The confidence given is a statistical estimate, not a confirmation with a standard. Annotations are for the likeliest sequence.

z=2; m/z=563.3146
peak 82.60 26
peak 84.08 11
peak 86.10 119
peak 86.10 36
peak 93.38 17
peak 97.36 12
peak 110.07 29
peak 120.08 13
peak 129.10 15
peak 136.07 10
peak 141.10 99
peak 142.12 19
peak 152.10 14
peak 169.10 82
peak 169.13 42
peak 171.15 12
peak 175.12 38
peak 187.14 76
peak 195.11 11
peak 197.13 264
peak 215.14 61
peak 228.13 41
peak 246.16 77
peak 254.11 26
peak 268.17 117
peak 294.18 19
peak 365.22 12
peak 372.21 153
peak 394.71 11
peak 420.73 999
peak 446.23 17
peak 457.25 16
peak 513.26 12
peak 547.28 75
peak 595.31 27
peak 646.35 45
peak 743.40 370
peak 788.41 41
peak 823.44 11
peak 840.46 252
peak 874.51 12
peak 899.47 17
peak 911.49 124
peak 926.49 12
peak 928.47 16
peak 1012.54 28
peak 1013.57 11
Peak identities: 175.12: y1; 246.16: y2; 446.23: y4; 547.28: y5; 646.35: y6; 743.40: y7; 372.21: y7^2+; 840.46: y8; 420.73: y8^2+; 911.49: y9; 1012.54: y10; 215.14: b2; 197.13: b2-H2O; 268.17: b3-H2O; 365.22: b4-H2O; 187.14: a2; 169.10: int AP; 195.11: int PP; 294.18: int PPV; 595.31: int PPVTAE; 86.10: imm. L/I
First choice: LTAPPVTAEAR
Probability: 99%
Modifications: none | Formula: C49H84N14O16 | Error: -3.8 ppm | Cleavages seen: 9 of 10 | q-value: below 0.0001 | Neutral mass: 1124.615 Da

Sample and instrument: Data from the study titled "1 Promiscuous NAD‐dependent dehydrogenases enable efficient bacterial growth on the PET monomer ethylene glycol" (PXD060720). Taxon: Paracoccus denitrificans SD1. Sample details: material: cells. Proteolytic enzyme: trypsin. Spectra were acquired by HCD fragmentation; the instrument was Orbitrap Exploris 480.